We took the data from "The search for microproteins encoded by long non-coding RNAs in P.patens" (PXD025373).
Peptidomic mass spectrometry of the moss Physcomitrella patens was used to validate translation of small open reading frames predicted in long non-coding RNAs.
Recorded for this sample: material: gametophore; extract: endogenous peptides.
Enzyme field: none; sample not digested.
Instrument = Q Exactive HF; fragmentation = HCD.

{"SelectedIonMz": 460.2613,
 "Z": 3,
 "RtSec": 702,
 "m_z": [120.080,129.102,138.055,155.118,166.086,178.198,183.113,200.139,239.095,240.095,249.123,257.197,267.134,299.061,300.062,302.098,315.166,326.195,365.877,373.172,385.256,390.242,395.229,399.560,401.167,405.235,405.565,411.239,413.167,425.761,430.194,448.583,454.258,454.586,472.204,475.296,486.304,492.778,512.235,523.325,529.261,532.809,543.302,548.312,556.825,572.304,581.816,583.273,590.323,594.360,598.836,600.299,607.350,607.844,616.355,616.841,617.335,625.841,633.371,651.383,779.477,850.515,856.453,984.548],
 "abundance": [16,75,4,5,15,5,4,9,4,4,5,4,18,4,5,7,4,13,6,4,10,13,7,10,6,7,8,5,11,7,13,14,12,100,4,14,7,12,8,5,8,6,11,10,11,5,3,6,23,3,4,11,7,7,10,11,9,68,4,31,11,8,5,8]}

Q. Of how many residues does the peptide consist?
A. The peptide is 13 residues long.

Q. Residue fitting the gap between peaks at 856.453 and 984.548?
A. The peaks are 128.095 apart, matching lysine (K) with residue mass 128.095.

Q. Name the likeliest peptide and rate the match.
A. KADDVAKGAKKTF
Confidence in the match: confident, 99%
Alternative assignments: none found

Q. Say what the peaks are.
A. 166.086 y1, 267.134 y2, 395.229 y3, 523.325 y4, 594.360 y5, 651.383 y6, 326.195 y6²⁺, 779.477 y7, 390.242 y7²⁺, 850.515 y8, 425.761 y8²⁺, 475.296 y9²⁺, 532.809 y10²⁺, 590.323 y11²⁺, 625.841 y12²⁺, 200.139 b2, 315.166 b3, 430.194 b4, 529.261 b5, 600.299 b6, 856.453 b9, 984.548 b10, 492.778 b10²⁺, 556.825 b11²⁺, 607.350 b12²⁺, 249.123 y2-H2O, 633.371 y6-H2O, 616.841 y12-H2O²⁺, 183.113 b2-NH3, 413.167 b4-NH3, 512.235 b5-NH3, 583.273 b6-NH3, 548.312 b11-NH3²⁺, 598.836 b12-NH3²⁺, 572.304 a6, 454.258 parent-H2O³⁺, 454.586 parent-NH3³⁺, 257.197 int KK, 302.098 int ADD, 385.256 int KGAK, 401.167 int ADDV, 120.080 Imm-F

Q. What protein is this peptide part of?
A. Uncharacterized protein (LOC112281944, A9RJU4), residues 197 to 209.

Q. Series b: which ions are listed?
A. b2, b3, b4, b5, b6, b9, b10, b11 and b12.

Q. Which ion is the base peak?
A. mz=454.586; ion=parent-NH3³⁺; description=the whole peptide after loss of ammonia

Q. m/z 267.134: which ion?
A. Ion: y2. m/z: 267.134. Corresponds to the last 2 residues (TF), charge 1+.